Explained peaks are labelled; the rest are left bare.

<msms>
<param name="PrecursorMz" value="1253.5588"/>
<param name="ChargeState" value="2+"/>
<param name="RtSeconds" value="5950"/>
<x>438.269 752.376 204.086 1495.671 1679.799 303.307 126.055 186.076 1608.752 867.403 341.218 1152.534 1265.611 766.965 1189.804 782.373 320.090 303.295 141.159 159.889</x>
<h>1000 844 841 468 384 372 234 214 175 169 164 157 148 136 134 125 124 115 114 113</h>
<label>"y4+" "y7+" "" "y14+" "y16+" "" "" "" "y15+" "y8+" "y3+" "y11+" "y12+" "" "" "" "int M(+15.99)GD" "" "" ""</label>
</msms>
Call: GSSYM(+15.99)GDIALDDLDVADGPC(+57.02)PPPK - 90%
Modified residues: oxidation on M5 and carbamidomethylation on C20 | Chemical formula: C106H164N26O40S2 | Error: -0.4 ppm | Intensity explained: 60% | Protein: MAM and LDL-receptor class A domain-containing protein 1 (MALRD1, A0A2B4S394) | Position in protein: 4234-4257 | Taxon: Stylophora pistillata | Observed mass: 2505.103 Da

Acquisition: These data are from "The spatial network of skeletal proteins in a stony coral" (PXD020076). The sample was sourced from Stylophora pistillata. Conditions of this sample: material: skeleton (cleaned skeletal powder); treatment: BS3 cross-linking; extract: EDTA-soluble skeletal organic matrix. For digestion, trypsin was used. Data were collected on Q Exactive HF.